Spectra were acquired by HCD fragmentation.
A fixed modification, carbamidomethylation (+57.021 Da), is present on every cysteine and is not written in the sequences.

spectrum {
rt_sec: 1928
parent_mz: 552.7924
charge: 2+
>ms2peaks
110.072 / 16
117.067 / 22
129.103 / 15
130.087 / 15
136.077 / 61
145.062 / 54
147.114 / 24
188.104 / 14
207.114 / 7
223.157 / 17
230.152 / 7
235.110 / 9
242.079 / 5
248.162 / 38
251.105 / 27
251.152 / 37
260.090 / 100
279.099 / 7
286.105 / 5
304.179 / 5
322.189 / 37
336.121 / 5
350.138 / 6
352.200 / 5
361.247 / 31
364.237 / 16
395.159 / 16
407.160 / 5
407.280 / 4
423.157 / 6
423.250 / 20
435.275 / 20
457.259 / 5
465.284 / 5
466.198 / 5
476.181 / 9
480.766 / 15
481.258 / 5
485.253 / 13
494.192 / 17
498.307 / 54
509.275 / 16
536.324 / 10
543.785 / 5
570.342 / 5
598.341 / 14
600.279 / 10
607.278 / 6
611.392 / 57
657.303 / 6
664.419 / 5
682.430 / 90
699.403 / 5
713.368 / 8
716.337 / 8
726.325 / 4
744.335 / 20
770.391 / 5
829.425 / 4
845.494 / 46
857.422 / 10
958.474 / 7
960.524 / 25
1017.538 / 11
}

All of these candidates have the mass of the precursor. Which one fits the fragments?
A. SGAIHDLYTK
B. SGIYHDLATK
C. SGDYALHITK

C
Count of matched b and y ions: 9 for A, 9 for B and 20 for C.

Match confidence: near certain
Annotation:
147.114	y1 +K
248.162	y2 +T
361.247	y3 +I
498.307	y4 +H
611.392	y5 +L
682.430	y6 +A
845.494	y7 +Y
423.250	y7^2
960.524	y8 +D
480.766	y8^2
1017.538	y9 +G
509.275	y9^2
145.062	b2 +SG
260.090	b3 +D
423.157	b4 +Y
494.192	b5 +A
607.278	b6 +L
744.335	b7 +H
857.422	b8 +I
958.474	b9 +T
129.103	y1-H2O
130.087	y1-NH3
230.152	y2-H2O
664.419	y6-H2O
242.079	b3-H2O
476.181	b5-H2O
726.325	b7-H2O
117.067	a2
395.159	a4
466.198	a5
716.337	a7
829.425	a8
543.785	precursor-H2O^2
207.114	int(YA-CO)
223.157	int(LH-CO)
235.110	int(YA)
251.105	int(DY-CO)
251.152	int(LH)
279.099	int(DY)
322.189	int(ALH)
336.121	int(GDY)
350.138	int(DYA)
352.200	int(HIT)
364.237	int(LHI)
407.160	int(GDYA)
435.275	int(ALHI)
465.284	int(LHIT)
485.253	int(YALH)
110.072	imm. H
136.077	imm. Y